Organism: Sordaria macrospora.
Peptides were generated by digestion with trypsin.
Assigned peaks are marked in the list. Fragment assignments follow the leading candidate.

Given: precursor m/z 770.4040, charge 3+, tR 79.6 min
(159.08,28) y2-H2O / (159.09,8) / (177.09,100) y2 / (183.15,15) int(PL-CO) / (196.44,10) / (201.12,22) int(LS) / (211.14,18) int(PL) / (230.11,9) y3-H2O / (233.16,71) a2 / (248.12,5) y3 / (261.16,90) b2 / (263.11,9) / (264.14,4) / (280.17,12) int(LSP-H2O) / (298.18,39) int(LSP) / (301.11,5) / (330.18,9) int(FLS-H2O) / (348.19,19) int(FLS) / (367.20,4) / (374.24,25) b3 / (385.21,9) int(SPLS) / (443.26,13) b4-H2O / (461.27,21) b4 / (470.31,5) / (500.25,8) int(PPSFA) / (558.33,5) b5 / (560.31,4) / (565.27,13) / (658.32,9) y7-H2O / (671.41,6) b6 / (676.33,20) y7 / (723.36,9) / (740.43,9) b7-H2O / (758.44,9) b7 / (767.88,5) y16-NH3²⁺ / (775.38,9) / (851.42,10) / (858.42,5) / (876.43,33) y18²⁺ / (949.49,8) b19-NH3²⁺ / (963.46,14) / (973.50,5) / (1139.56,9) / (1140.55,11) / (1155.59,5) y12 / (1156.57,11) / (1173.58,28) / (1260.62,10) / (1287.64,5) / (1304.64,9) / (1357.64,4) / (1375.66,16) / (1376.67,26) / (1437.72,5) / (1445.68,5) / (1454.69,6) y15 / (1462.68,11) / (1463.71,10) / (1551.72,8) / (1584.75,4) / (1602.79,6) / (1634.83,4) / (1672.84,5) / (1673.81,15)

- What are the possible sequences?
  IFLSPLSPGQNAGLHTPPSFASA, firm

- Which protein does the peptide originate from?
  Amidohydrolase 3 domain-containing protein (SMACR_01410, A0A8S8ZXU6), residues 12 to 34.